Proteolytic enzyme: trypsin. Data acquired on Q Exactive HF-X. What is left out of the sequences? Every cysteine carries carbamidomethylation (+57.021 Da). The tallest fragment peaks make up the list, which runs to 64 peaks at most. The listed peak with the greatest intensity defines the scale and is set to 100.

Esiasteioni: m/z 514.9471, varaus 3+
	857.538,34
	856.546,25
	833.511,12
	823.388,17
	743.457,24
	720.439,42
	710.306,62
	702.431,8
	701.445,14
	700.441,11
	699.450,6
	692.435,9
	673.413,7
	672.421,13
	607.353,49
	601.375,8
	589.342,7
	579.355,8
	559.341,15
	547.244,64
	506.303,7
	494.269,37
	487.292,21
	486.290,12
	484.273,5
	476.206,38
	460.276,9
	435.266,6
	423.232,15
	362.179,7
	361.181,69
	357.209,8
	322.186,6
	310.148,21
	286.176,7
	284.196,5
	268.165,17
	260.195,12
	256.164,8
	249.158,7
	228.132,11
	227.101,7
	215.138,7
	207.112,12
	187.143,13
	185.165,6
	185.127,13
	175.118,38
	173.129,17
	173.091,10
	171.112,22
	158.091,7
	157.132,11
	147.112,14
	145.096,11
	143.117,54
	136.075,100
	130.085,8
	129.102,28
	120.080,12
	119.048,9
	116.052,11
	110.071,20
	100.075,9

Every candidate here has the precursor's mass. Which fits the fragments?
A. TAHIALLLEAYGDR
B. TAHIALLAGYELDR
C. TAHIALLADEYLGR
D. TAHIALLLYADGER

Option D. Matched b and y ions stand at 10 for A, 8 for B, 8 for C and 13 for D.

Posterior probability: 0.99
Fragment ions:
m/z 110.071: imm. H
m/z 136.075: imm. Y
m/z 145.096: a2
m/z 157.132: internal IA-CO
m/z 158.091: y1-NH3
m/z 173.091: b2
m/z 175.118: y1
m/z 185.127: internal IA
m/z 310.148: b3
m/z 322.186: internal AHI
m/z 361.181: y3
m/z 423.232: b4
m/z 435.266: internal HIAL
m/z 476.206: y4
m/z 494.269: b5
m/z 547.244: y5
m/z 579.355: a6
m/z 589.342: b6-H2O
m/z 607.353: b6
m/z 702.431: b7-H2O
m/z 710.306: y6
m/z 720.439: b7
m/z 823.388: y7
m/z 833.511: b8